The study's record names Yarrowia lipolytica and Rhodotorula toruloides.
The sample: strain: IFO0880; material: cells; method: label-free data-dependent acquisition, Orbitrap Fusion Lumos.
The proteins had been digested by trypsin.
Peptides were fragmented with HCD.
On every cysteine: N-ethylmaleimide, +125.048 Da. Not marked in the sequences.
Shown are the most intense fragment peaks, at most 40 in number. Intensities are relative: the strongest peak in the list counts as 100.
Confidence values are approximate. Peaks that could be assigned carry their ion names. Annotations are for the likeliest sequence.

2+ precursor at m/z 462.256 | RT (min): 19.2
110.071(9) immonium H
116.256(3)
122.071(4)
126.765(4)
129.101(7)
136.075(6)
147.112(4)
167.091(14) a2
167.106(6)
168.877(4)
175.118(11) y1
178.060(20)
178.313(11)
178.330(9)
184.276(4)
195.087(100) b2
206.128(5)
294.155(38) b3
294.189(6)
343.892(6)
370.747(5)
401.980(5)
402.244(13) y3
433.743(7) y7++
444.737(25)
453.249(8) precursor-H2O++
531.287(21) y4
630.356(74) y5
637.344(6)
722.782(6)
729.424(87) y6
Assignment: GHVVEVQR
Confidence: very high
PTMs: none; Bonds covered: 6 of 7; Protein's organism: Rhodotorula toruloides; Order not shown by the fragments: V6-Q7